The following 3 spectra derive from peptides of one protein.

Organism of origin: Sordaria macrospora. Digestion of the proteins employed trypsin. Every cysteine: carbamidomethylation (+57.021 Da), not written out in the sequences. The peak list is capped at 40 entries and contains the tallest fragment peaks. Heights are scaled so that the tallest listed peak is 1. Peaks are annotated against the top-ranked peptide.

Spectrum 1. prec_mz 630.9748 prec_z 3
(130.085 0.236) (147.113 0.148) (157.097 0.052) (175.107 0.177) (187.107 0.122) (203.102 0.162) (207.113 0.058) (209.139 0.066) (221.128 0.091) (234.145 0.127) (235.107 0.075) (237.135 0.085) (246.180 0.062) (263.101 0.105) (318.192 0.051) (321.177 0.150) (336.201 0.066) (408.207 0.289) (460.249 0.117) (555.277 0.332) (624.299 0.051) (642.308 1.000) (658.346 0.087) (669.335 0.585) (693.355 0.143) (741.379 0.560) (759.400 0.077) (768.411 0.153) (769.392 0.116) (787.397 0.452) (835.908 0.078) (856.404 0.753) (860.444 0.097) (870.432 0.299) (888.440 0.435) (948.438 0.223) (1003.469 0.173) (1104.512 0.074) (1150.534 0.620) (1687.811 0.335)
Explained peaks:
147.113	y1 +K
234.145	y2 +S
321.177	y3 +S
408.207	y4 +S
555.277	y5 +F
642.308	y6 +S
741.379	y7 +V
856.404	y8 +D
1003.469	y9 +F
1104.512	y10 +T
203.102	b2 +TT
460.249	b4 +TR
658.346	b6 +PT
787.397	b7 +E
888.440	b8 +T
1150.534	b10 +FD
130.085	y1-NH3
624.299	y6-H2O
835.908	y15-H2O^2+
870.432	b8-H2O
175.107	a2
759.400	a7
860.444	a8
187.107	int. VS
207.113	int. SF-CO
235.107	int. SF
263.101	int. FD
Peptide: TTTRPTETFDVSFSSSK (0.99)

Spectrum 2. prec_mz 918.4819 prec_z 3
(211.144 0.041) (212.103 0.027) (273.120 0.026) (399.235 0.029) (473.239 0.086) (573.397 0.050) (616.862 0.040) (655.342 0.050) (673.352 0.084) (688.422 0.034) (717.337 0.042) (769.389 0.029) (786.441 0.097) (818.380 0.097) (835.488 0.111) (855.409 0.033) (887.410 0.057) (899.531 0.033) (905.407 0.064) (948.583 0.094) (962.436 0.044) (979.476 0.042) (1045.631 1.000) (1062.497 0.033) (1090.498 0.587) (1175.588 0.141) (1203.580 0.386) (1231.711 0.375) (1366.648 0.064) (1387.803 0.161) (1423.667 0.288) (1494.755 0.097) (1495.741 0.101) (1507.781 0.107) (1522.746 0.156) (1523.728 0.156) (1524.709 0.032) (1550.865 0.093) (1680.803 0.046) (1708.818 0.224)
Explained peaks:
573.397	y5
688.422	y6 +D
835.488	y7 +F
948.583	y8 +L
1045.631	y9 +P
1231.711	y10 +W
1387.803	y12 +GV
1550.865	y13 +Y
399.235	b3 +RLE
717.337	b6 +GCT
818.380	b7 +T
905.407	b8 +S
962.436	b9 +G
1090.498	b10 +Q
1203.580	b11 +I
1366.648	b12 +Y
1423.667	b13 +G
1522.746	b14 +V
1708.818	b15 +W
887.410	b8-H2O
1062.497	a10
1175.588	a11
211.144	int. PL
273.120	int. SGQ
473.239	int. PLFD
673.352	int. PLFDSL
Peptide: RLEGCTTSGQIYGVWPLFDSLILK (0.99)

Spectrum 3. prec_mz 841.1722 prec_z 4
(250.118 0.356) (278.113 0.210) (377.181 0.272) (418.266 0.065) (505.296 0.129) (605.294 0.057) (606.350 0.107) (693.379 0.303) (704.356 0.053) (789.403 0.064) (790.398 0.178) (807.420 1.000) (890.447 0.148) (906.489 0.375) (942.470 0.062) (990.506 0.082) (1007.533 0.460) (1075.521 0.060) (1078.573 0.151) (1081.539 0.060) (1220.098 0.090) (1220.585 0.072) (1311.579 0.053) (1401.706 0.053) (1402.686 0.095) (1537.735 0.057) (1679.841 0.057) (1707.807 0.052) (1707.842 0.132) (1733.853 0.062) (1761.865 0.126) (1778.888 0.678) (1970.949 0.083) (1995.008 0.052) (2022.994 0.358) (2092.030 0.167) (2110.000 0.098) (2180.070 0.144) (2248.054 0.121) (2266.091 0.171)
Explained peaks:
418.266	y4
505.296	y5 +S
606.350	y6 +T
693.379	y7 +S
807.420	y8 +N
906.489	y9 +V
1007.533	y10 +T
1078.573	y11 +A
278.113	b2 +NY
377.181	b3 +V
605.294	b5 +LD
704.356	b6 +V
942.470	b8 +HT
1537.735	b14
1707.842	b16 +GL
1778.888	b17 +A
2022.994	b19 +PF
890.447	b26^3+
789.403	y8-H2O
790.398	y8-NH3
990.506	y10-NH3
1761.865	b17-NH3
2092.030	b20-H2O
2180.070	b21-NH3
2266.091	b22-H2O
1220.098	b24-NH3^2+
250.118	a2
1679.841	a16
1995.008	a19
Peptide: NYVLDVHTTSGNVHGLAPFSSSATVNSTSGTLK (0.99)

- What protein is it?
  Adhesin domain-containing protein (SMACR_02321, A0A8S8ZZW6).

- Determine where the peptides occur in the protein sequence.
  TTTRPTETFDVSFSSSK (372-388), RLEGCTTSGQIYGVWPLFDSLILK (562-585), NYVLDVHTTSGNVHGLAPFSSSATVNSTSGTLK (639-671).

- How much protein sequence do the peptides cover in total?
  The sequence coverage is 74 of 831 residues, equal to 9%.